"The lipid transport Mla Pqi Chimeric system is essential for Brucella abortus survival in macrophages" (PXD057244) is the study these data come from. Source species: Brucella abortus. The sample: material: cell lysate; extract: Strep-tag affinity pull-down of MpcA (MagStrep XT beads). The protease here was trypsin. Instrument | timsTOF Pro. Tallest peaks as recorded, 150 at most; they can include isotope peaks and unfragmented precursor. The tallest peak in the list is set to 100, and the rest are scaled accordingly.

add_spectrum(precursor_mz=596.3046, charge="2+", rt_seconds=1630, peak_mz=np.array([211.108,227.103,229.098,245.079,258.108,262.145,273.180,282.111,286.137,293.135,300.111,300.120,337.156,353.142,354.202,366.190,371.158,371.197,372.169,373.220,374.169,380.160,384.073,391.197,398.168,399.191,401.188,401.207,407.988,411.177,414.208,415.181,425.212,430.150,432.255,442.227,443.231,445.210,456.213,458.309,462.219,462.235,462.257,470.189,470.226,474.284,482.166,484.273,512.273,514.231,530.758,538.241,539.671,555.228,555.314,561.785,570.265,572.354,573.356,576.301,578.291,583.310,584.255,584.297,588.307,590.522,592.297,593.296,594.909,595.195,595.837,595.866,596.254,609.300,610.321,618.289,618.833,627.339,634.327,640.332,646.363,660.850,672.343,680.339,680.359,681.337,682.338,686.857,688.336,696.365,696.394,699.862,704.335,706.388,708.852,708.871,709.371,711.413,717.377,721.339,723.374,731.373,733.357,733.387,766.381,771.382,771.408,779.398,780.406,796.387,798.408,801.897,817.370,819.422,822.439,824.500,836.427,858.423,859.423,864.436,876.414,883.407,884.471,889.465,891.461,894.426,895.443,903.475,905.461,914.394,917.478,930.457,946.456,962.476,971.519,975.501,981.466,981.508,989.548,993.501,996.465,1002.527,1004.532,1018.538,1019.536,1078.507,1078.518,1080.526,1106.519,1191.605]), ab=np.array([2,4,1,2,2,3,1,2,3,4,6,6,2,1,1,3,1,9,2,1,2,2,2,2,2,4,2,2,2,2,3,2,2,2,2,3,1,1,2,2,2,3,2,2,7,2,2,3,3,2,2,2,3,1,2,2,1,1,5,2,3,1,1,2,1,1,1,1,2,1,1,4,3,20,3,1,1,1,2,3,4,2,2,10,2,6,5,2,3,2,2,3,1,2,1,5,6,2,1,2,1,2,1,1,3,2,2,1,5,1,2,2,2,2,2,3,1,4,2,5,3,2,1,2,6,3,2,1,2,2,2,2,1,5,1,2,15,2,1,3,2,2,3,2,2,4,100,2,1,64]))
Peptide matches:
- IPSDVAFAESR [near certain, 99%]
Modified residues: none; Mass error: +1.3 ppm; Intensity explained: 48%; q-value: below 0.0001; Protein: Urease subunit alpha 2 (ureC2, Q57CE8); Protein positions: 332-342; Precursor neutral mass: 1190.595 Da; Order not shown by the fragments: S10-R11
Fragment matches: PSD-H2O internal = 282.111, PSD internal = 300.120, y3-NH3 = 374.169, y3 = 391.197, PSDV internal = 399.191, y4-NH3 = 445.210, y4 = 462.235, PSDVA internal = 470.226, b5 = 512.273, y10-H2O²⁺ = 530.758, a6 = 555.314, b6 = 583.310, y5 = 609.300, y6 = 680.339, y6+i = 681.337, y6+2i = 682.338, y7 = 779.398, y8-H2O = 876.414, y8 = 894.426, b9 = 930.457, y9 = 981.466, y10 = 1078.518, prec = 1191.605
Likely interfering peptide: LAADPTAELALEGNKHH (3+), giving y2 = 293.135, y5 = 592.297, b7 = 640.332, y6 = 721.339, y8 = 905.461, y9 = 1018.538